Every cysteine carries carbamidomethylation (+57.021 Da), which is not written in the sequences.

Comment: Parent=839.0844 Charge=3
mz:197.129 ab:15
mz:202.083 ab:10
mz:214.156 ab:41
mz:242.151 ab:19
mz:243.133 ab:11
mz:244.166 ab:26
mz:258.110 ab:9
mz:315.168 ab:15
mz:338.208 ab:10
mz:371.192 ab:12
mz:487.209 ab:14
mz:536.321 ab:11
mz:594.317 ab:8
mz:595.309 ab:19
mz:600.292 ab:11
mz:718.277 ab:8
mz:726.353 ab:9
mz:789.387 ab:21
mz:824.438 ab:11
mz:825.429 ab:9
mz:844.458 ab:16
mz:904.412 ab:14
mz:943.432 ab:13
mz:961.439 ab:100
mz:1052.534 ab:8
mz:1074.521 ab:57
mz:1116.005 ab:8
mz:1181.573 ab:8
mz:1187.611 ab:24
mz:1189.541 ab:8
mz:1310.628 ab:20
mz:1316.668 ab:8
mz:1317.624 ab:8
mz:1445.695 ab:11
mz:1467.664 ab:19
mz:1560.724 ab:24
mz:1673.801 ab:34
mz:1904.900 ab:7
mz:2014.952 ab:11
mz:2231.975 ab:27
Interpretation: QIIEQMVIDEELLGDGHSYTPK
Match confidence: 99%
Precursor mass error: +0.1 ppm
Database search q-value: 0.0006
Organism: Danio rerio
Marked peaks: a2 (214.156); b2 (242.151); internal IE (243.133); y2 (244.166); internal EQ (258.110); b3-NH3 (338.208); internal IEQ (371.192); y11++ (594.317); y5 (595.309); b6-NH3 (726.353); y7 (789.387); b7-H2O (824.438); b7-NH3 (825.429); y8 (904.412); y9-H2O (943.432); y9 (961.439); b9-H2O (1052.534); y10 (1074.521); b10-H2O (1181.573); y11 (1187.611); b11-H2O (1310.628); y12 (1316.668); y13 (1445.695); y14 (1560.724); y15 (1673.801); y18-NH3 (2014.952)

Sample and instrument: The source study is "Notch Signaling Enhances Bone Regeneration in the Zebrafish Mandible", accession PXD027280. The sample under study is from Danio rerio. Recorded for this sample: material: regenerating mandible tissue. Protease for the digest: trypsin. Acquired on Q Exactive HF. Fragments with a clear isotope pattern were recalculated as singly charged ions.